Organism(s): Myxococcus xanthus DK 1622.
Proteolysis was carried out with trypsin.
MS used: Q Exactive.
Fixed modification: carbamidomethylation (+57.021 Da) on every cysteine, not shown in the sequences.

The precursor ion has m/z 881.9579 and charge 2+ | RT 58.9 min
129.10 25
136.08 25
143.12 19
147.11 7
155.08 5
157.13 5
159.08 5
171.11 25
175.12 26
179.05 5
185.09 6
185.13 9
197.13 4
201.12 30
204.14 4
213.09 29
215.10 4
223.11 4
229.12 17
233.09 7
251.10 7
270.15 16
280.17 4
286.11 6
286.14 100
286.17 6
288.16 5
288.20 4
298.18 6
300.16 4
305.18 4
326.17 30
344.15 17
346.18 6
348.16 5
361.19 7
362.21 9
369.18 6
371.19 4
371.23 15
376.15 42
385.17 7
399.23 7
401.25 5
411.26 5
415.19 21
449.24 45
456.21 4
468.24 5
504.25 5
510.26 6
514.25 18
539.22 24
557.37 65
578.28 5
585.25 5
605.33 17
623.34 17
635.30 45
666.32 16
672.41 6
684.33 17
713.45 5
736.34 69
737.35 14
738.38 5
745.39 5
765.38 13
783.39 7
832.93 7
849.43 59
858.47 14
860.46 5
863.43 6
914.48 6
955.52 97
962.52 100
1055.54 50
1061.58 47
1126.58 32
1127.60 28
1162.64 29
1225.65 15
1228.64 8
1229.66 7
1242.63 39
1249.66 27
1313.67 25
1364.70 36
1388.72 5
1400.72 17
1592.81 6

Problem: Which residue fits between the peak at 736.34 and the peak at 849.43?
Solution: The residue mass of leucine or isoleucine (L/I) is 113.08, which matches the gap of 113.09.

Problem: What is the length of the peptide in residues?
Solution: Residue count: 18.

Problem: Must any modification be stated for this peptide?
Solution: Modifications to report: none.

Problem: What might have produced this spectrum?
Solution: VADLDSTVLITGESGTGK [confident, 99%]

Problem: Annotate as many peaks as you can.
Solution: 962.52 [y10+] | 286.14 [b3+] | 736.34 [y8+] | 849.43 [y9+] | 1061.58 [y11+] | 635.30 [y7+] | 449.24 [y5+] | 1364.70 [y14+] | 201.12 [TV internal] | 1162.64 [y12+] | 1249.66 [y13+] | 171.11 [b2+] | 129.10 [y1-H2O+] | 415.19 [ADLD internal] | 143.12 [a2+] | 514.25 [b5+] | 344.15 [DLD internal] | 684.33 [b7-H2O+] | 229.12 [DL internal] | 371.23 [a4+] | 362.21 [y4+] | 147.11 [y1+] | 783.39 [b8-H2O+] | 399.23 [b4+] | 914.48 [b9+] | 1592.81 [y16+] | 578.28 [y6+] | 159.08 [TG internal] | 288.16 [y3-NH3+] | 204.14 [y2+] | 305.18 [y3+]
Probable co-eluting peptide: YSLSADATPGEVVIGER/2 at m/z 882.45, with 175.12 [y1+] | 251.10 [b2+] | 361.19 [y3+] | 672.41 [y6+] | 858.47 [y8+] | 955.52 [y9+] | 1127.60 [y11+] | 1242.63 [y12+] | 1313.67 [y13+]